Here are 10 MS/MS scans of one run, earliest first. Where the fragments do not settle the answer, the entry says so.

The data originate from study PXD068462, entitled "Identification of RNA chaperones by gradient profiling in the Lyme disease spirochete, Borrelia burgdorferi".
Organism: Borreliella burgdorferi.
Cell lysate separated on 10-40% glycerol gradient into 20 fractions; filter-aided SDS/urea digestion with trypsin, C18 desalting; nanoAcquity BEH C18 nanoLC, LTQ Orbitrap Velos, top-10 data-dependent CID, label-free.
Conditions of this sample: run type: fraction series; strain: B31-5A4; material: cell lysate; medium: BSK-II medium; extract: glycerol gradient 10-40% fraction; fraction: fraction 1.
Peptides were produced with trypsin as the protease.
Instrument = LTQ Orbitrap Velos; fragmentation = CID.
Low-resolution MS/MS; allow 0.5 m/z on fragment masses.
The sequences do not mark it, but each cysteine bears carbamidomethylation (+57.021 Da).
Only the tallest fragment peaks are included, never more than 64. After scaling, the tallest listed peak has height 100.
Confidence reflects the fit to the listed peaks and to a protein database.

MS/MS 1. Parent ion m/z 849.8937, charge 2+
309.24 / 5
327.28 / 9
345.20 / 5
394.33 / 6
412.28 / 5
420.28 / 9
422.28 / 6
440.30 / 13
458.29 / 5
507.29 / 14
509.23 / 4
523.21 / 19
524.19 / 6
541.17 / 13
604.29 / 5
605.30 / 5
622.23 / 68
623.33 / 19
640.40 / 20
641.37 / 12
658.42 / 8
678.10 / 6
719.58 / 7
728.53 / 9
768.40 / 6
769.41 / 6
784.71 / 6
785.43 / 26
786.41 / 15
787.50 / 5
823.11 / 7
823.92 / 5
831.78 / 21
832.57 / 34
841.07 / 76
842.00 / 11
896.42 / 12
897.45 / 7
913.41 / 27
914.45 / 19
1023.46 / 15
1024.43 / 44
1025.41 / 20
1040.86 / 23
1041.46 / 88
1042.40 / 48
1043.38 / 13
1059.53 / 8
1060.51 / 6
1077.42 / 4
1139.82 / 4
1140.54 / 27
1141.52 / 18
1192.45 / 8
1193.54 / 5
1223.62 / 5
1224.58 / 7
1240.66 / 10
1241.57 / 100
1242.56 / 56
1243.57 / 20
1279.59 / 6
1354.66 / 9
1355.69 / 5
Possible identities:
1. ENTITVQQYN[+0.9840]SN[+0.9840]GTK [99%]
Mass error: -0.9 ppm
Explained intensity: 75%
Backbone bonds with an ion: 9 of 14
From protein: Outer surface protein A (A0A0K0MFR0)
Species: Borreliella burgdorferi
Observed mass: 1697.773 Da
Assigned peaks:
1241.57,y11
1041.46,y9
841.07,precursor-H2O²⁺
622.23,y6
1242.56,y11+i
1042.40,y9+i
1024.43,y9-NH3
913.41,y8
1140.54,y10
785.43,y7 or y14²⁺
1025.41,y9-NH3+i
640.40,b6-H2O
623.33,y6+i
1141.52,y10+i
1023.46,y9-H2O
786.41,b7
507.29,y5
440.30,b4-H2O
541.17,b5-H2O
896.42,b8-H2O or y8-NH3
420.28,y4
1354.66,y12
327.28,b3-H2O
728.53,y13²⁺
1059.53,b9-H2O
1192.45,b10
658.42,b6
1224.58,y11-NH3
1279.59,b11
1223.62,y11-H2O
345.20,b3
458.29,b4
1355.69,y12+i
604.29,y6-H2O
1193.54,b10+i
787.50,b7+i
1077.42,b9

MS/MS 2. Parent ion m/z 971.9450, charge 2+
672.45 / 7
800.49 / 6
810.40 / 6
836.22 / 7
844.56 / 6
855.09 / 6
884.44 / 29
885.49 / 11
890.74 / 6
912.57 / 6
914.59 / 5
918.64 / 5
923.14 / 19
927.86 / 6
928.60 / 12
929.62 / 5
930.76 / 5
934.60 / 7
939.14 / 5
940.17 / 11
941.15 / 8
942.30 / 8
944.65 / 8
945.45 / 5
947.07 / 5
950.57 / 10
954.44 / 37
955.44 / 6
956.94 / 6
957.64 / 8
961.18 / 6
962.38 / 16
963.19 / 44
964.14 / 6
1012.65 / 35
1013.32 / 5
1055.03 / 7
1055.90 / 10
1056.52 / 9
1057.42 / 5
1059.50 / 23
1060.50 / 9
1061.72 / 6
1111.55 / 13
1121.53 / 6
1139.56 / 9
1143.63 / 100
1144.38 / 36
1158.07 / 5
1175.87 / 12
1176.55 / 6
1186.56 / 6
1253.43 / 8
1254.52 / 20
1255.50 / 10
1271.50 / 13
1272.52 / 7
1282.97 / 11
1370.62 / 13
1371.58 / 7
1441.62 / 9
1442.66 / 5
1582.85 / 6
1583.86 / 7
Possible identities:
1. MKELAVQSGN[+0.9840]GTYSDADR [85%]
Mass error: +0.8 ppm
Explained intensity: 47%
Backbone bonds with an ion: 8 of 17
From protein: Flagellar filament 41 kDa core protein (fla, P11089)
Species: Borreliella burgdorferi
Observed mass: 1941.875 Da
Assigned peaks:
1143.63,y11
963.19,precursor-H2O²⁺
884.44,y8
1059.50,b10
1254.52,y12-NH3
1370.62,y13
1271.50,y12
885.49,y8+i
1255.50,y12-NH3+i
1056.52,y10
1060.50,b10+i
1441.62,y14
1253.43,y12-H2O
944.65,b9
1371.58,y13+i
1272.52,y12+i
672.45,b6
810.40,y7-NH3
800.49,b7
1582.85,b15
1442.66,y14+i
945.45,b9+i
1057.42,y10+i

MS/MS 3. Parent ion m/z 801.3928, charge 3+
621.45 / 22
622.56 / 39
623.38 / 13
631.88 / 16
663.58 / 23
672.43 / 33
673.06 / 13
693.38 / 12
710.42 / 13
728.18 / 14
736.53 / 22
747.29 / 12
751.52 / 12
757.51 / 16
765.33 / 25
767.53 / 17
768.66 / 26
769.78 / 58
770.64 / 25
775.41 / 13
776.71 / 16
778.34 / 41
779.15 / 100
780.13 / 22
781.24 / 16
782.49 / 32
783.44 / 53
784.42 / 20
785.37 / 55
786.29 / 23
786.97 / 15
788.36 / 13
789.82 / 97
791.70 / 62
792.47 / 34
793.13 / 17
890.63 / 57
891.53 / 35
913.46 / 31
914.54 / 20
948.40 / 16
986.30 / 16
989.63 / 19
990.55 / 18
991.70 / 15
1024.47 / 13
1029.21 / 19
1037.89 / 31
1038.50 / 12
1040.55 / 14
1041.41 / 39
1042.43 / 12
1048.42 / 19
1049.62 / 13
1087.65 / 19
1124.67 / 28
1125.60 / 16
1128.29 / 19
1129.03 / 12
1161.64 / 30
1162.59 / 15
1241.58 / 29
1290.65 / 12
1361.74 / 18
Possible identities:
1. DLVFTKENTITVQQYN[+0.9840]SN[+0.9840]GTK [55%]
2. DLVFTKENTITVQQ[+0.9840]YNSN[+0.9840]GTK [35%]
3. DLVFTKENTITVQ[+0.9840]QYNSN[+0.9840]GTK [5%]
The peaks do not settle the modification site.
From protein: Outer surface protein A (A0A0K0MFR0)
Species: Borreliella burgdorferi
Observed mass: 2401.157 Da
Assigned peaks (top candidate):
785.37,y7
1041.41,y9
672.43,b12-H2O²⁺
1037.89,y18²⁺
913.46,y8
1161.64,b10
1241.58,y11
786.29,y7+i
736.53,b13-H2O²⁺
621.45,y11²⁺
914.54,y8+i
1087.65,y19²⁺
1361.74,b12
631.88,b11²⁺
1162.59,b10+i
1040.55,b18-H2O²⁺
1024.47,y9-NH3
1129.03,b20²⁺
1042.43,y9+i

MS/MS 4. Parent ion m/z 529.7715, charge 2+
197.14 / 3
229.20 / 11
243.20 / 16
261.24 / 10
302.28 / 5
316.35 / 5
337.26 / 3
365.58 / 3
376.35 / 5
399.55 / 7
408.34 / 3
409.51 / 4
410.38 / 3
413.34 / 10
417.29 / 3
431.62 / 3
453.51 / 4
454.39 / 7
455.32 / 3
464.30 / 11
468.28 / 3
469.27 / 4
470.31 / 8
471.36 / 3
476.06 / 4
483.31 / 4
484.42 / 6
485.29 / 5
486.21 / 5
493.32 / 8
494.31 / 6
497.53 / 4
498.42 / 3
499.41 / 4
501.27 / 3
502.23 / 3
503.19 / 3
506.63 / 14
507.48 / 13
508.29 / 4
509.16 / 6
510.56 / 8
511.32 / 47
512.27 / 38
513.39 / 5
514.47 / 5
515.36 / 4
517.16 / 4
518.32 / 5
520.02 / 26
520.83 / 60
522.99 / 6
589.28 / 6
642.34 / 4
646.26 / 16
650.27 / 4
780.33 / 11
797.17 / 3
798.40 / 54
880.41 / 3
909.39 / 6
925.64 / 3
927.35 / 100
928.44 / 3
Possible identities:
1. ILGEGN[+0.9840]GGVEL [95%]
Mass error: -0.7 ppm
Explained intensity: 47%
Backbone bonds with an ion: 5 of 10
From protein: Flagellar protein FlbD (BB_0282, O51281)
Species: Borreliella burgdorferi
Observed mass: 1057.528 Da
Assigned peaks:
927.35,b10
520.83,precursor-H2O²⁺
798.40,b9
646.26,y7
243.20,y2-H2O
780.33,b9-H2O
413.34,b4
261.24,y2
470.31,b5
909.39,b10-H2O
589.28,y6
642.34,b7
471.36,b5+i
417.29,y4

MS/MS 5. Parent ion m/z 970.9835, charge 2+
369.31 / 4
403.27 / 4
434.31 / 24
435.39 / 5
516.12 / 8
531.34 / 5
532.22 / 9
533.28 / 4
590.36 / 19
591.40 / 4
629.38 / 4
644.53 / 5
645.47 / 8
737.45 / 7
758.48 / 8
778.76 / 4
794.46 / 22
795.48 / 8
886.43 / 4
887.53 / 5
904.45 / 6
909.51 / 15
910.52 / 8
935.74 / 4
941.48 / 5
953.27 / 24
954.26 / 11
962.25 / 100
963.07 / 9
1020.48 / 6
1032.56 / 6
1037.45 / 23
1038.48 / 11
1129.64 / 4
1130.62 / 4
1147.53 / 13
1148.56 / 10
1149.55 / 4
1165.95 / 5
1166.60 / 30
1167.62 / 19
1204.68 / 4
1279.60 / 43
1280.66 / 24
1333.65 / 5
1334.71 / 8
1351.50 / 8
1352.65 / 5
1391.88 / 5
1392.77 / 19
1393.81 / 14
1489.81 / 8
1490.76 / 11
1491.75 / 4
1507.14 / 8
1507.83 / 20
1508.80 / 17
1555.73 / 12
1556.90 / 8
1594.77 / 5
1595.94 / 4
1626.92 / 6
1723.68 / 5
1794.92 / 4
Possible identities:
1. QSVAYILEQN[+0.9840]GFGVSEAK [99%]
Mass error: -0.1 ppm
Explained intensity: 81%
Backbone bonds with an ion: 12 of 17
From protein: Uncharacterized protein BB0570 (BB0570, Q0MYS3)
Species: Borreliella burgdorferi
Observed mass: 1939.952 Da
Assigned peaks:
962.25,precursor-H2O²⁺
1279.60,y12
1166.60,y11
1280.66,y12+i
434.31,y4
1037.45,y10
794.46,y8
1507.83,b14
590.36,y6
1392.77,y13
1167.62,y11+i
1508.80,b14+i
909.51,y9
1393.81,y13+i
1147.53,b10
1555.73,y14
1038.48,y10+i
1490.76,b14-NH3
532.22,b5-NH3
1556.90,y14+i
1489.81,b14-H2O
645.47,b6-NH3
910.52,y9+i
1334.71,b12-NH3
758.48,b7-NH3
795.48,y8+i
737.45,y7
1020.48,y10-NH3
904.45,b8
1032.56,b9
1626.92,y15
1333.65,b12-H2O
531.34,b5-H2O
1594.77,b15
644.53,b6-H2O
887.53,b8-NH3
435.39,y4+i
591.40,y6+i
1491.75,b14-NH3+i
886.43,b8-H2O
1595.94,b15+i
1129.64,b10-H2O
1204.68,b11
369.31,b4-NH3

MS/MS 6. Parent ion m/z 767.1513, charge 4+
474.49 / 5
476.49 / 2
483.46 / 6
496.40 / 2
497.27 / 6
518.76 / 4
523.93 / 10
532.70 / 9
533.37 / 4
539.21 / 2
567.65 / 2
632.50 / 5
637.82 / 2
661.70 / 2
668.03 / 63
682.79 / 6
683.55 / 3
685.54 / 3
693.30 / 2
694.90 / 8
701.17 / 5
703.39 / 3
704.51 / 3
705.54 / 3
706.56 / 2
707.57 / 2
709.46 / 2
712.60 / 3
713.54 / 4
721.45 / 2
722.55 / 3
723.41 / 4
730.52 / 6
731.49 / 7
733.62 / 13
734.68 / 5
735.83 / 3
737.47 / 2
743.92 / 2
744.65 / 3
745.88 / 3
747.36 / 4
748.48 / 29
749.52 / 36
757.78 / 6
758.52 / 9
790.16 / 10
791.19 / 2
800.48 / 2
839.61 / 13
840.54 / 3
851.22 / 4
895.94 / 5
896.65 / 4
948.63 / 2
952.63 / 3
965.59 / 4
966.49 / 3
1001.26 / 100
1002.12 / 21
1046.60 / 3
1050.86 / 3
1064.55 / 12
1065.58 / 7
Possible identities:
1. QIREFGSFVPILVLTTESEQSKVDEGR at M+1 [95%]
Explained intensity: 47%
Backbone bonds with an ion: 5 of 26
From protein: Uncharacterized protein BB0570 (BB0570, Q0MYS3)
Species: Borreliella burgdorferi
Observed mass: 3064.576 Da (M+1 peak)
Assigned peaks:
1001.26,y18²⁺
668.03,y18³⁺
733.62,y13²⁺
839.61,y15²⁺
1064.55,b9
790.16,y14²⁺ or y7
532.70,b9²⁺
731.49,b6
1065.58,b9+i
965.59,b8
966.49,b8+i

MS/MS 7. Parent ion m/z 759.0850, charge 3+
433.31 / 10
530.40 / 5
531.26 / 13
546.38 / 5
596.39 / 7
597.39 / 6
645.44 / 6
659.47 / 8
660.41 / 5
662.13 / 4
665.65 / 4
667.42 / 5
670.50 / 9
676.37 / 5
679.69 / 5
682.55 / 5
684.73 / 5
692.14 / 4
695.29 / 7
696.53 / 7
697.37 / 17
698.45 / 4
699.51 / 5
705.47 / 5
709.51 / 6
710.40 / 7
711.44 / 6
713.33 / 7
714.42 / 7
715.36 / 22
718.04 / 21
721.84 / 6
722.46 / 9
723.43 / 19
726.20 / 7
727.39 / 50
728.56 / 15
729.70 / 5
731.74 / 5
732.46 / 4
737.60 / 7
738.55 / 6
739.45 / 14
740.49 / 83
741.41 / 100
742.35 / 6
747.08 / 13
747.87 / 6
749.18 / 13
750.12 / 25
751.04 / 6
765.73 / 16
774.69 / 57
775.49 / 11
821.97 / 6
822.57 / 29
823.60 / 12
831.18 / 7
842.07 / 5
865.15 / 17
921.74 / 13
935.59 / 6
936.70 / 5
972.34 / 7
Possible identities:
1. TGLNDIIPVSNNTIYILTQGK at M+1 [85%]
Explained intensity: 23%
Backbone bonds with an ion: 6 of 20
From protein: Uncharacterized protein BB_0028 (BB_0028, O51059)
Species: Borreliella burgdorferi
Observed mass: 2274.233 Da (M+1 peak)
Assigned peaks:
774.69,y14²⁺
822.57,y7
718.04,b14-H2O²⁺
865.15,b16²⁺
921.74,b17²⁺
823.60,y7+i
433.31,y4
670.50,b13²⁺
659.47,y6
935.59,y8
546.38,y5

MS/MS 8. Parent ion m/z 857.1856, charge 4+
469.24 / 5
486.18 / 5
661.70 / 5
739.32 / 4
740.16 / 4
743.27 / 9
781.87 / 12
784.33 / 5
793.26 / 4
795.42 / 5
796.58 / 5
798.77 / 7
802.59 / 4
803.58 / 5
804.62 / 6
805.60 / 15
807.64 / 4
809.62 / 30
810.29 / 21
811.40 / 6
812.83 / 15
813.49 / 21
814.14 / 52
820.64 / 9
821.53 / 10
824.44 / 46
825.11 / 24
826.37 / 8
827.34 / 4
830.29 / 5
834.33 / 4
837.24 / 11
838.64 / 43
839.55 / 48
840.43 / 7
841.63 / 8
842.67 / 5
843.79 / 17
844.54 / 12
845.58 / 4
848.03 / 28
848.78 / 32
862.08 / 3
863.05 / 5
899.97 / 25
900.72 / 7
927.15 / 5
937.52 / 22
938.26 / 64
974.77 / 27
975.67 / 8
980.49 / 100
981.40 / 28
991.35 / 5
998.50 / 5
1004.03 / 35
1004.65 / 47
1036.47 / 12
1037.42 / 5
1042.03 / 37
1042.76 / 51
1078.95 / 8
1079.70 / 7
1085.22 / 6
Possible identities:
1. GDQNAQNLLGADFVKEVFNFNKGDISSPIASK at M+2 [55%]
2. GDQNAQN[+0.9840]LLGADFVKEVFNFNKGDISSPIASK at M+1 [20%]
3. GDQN[+0.9840]AQNLLGADFVKEVFNFNKGDISSPIASK at M+1 [5%]
Deamidation and a 13C precursor both add about 1 Da.
From protein: Basic membrane protein (BB_0108, O51135)
Species: Borreliella burgdorferi
Observed mass: 3424.713 Da (M+2 peak)
Assigned peaks (top candidate):
980.49,y27³⁺
824.44,y23³⁺ or b8-NH3
1042.03,y29³⁺
1004.03,y28³⁺
937.52,b9-NH3 or y26³⁺
812.83,y15²⁺
743.27,y20³⁺
486.18,b5
927.15,y17²⁺
802.59,y8

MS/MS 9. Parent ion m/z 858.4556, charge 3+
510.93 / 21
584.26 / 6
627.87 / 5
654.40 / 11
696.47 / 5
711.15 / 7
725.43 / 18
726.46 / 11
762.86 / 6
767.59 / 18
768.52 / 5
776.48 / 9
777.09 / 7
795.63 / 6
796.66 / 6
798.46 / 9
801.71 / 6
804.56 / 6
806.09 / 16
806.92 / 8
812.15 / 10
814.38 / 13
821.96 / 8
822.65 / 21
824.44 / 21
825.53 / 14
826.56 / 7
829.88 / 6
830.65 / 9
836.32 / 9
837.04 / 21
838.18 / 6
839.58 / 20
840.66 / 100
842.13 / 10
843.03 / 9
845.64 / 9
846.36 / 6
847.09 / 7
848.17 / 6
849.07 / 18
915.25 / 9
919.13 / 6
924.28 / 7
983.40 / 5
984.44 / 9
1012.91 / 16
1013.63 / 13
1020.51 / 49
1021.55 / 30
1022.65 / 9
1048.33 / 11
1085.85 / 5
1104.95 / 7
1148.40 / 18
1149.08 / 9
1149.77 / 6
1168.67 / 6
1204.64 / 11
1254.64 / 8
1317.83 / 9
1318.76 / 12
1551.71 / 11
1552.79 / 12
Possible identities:
1. IYSIEELIDKISM[+15.9949]PVVAYSGEAK at M+2 [90%]
Explained intensity: 43%
Backbone bonds with an ion: 12 of 22
From protein: PTS system, cellobiose-specific IIA component (H7C637)
Species: Borreliella burgdorferi
Observed mass: 2572.345 Da (M+2 peak)
Assigned peaks:
1020.51,y10
1021.55,y10+i
824.44,y8
510.93,y10²⁺
1148.40,y21²⁺
725.43,y7
767.59,b13-H2O²⁺
806.09,y15²⁺
825.53,y8+i
1552.79,b13+i
1048.33,y19²⁺
654.40,y6
726.46,y7+i
1551.71,b13
1204.64,b10
1317.83,b11
776.48,b13²⁺
915.25,b16-H2O²⁺
1254.64,y12
924.28,b16²⁺
1168.67,b21-H2O²⁺
584.26,y11²⁺
919.13,y17²⁺
983.40,y18²⁺
627.87,y12²⁺

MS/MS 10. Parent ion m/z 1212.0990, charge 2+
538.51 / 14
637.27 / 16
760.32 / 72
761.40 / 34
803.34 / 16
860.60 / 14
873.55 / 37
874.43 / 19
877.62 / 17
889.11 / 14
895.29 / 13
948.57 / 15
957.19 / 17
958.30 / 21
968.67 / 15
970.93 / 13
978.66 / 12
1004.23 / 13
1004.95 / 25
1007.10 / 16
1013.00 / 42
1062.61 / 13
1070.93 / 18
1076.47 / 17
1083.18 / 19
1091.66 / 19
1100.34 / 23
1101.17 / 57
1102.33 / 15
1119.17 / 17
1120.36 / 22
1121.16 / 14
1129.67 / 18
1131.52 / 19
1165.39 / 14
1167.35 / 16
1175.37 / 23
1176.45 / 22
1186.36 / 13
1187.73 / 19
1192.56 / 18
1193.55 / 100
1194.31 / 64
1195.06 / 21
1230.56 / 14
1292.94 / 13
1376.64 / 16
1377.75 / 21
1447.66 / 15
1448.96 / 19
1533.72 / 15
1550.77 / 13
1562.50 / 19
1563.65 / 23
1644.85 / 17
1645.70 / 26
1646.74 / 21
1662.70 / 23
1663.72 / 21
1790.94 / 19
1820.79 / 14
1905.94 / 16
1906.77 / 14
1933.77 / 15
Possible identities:
1. VSVGFLQEDAFEN[+0.9840]IIKDFFGF [75%]
2. VSVGFLQ[+0.9840]EDAFENIIKDFFGF [5%]
Observed mass: 2422.183 Da
Assigned peaks (top candidate):
1193.55,b11
760.32,y6
1101.17,b19²⁺
873.55,y7
761.40,y6+i
1645.70,b15-H2O
1563.65,y13
958.30,b9-NH3
1377.75,y11
874.43,y7+i
1129.67,b20²⁺
1119.17,y19²⁺
1933.77,y16
1533.72,b14-NH3
1820.79,y15
1230.56,y10
860.60,b8
1550.77,b14